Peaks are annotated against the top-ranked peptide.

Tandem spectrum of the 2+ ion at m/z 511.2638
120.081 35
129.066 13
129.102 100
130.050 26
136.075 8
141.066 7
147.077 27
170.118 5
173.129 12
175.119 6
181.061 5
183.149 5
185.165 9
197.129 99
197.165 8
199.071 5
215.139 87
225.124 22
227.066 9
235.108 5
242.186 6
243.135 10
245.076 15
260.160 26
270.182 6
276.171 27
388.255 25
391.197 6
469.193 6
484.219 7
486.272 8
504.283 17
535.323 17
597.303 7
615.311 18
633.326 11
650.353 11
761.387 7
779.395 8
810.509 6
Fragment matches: 147.077: y1 +Q, 260.160: y2 +L, 388.255: y3 +K, 535.323: y4 +F, 650.353: y5 +D, 779.395: y6 +E, 243.135: b2 +EL, 129.066: y1-H2O, 130.050: y1-NH3, 633.326: y5-NH3, 761.387: y6-H2O, 225.124: b2-H2O, 469.193: b4-H2O, 215.139: a2, 227.066: int(ED-H2O), 242.186: int(KL), 245.076: int(ED), 276.171: int(FK), 391.197: int(DFK), 504.283: int(DFKL), 120.081: imm(F)
Peptide: ELEDFKLQ, 0.99
Mass error: +0.3 ppm
Matched intensity: 56%
Bonds covered: 6 of 7
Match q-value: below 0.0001
Protein match: Glutamate dehydrogenase 1, mitochondrial (Glud1, P26443)
Location: 347-354
Organism: Mus musculus
Measured neutral mass: 1020.513 Da
Order taken from the database: E1-L2

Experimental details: The analysed material came from Mus musculus. Enzyme used for proteolysis: trypsin. Acquisition: HCD on Q Exactive HF.